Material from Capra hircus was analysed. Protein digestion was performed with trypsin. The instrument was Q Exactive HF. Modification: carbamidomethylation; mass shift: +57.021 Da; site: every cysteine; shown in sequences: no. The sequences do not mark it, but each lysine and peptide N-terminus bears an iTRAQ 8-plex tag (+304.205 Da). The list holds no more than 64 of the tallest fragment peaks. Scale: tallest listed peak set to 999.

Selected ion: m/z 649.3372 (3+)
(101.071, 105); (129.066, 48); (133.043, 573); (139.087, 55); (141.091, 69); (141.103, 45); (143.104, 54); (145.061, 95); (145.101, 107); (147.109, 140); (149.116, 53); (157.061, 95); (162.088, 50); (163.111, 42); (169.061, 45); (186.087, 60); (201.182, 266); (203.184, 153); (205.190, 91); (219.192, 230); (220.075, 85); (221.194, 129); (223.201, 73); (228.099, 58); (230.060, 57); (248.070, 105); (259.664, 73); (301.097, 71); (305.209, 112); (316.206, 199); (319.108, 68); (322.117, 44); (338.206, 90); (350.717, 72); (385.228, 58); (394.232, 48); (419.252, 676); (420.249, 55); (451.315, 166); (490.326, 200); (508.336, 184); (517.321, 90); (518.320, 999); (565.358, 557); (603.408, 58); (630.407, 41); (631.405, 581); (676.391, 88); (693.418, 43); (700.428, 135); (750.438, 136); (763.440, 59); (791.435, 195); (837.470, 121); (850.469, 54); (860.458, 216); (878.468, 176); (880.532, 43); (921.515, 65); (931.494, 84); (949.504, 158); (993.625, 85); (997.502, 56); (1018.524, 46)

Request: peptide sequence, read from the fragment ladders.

For the precursor at m/z 649.3372 in charge state 3+, the neutral mass is 1944.990 Da.

Series: y; read from: C-terminus; start: water plus a proton (19.018):
y1 451.315: +432.297 = K(+304.21)
y2 508.336: +57.021 = G
y3 565.358: +57.022 = G
y4 693.418: +128.060 = Q
y5 750.438: +57.020 = G
y6 837.470: +87.032 = S
y7 997.502: +160.032 = C(+57.02)
The gap from the last y ion to the whole peptide (MH+) is 948.50, which corresponds to a gap that this step does not resolve

The b-ion series, read from the N-terminus, with a start of 1.007 (one proton):
b1 419.252: +418.245 = N with the terminal +304.21
b2 518.320: +99.068 = V
b3 631.405: +113.085 = L/I
b4 791.435: +160.030 = C(+57.02)
b5 878.468: +87.033 = S
b6 949.504: +71.036 = A

Match = NVLCSACSGQGGK, mass (calc.) = 1944.997 Da. These steps cannot tell L from I.

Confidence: 99%
Peaks accounted for: 451.32: y1, 508.34: y2, 565.36: y3, 693.42: y4, 750.44: y5, 837.47: y6, 997.50: y7, 419.25: b1, 518.32: b2, 631.41: b3, 791.44: b4, 878.47: b5, 949.50: b6, 676.39: y4-NH3, 860.46: b5-H2O, 931.49: b6-H2O, 490.33: a2, 603.41: a3, 763.44: a4, 850.47: a5, 145.06: int. SG, 186.09: int. GQ, 220.08: int. CS-CO, 230.06: int. CS-H2O, 248.07: int. CS, 301.10: int. CSA-H2O, 319.11: int. CSA, 101.07: immonium Q, 133.04: immonium C(cam), 305.21: tag ion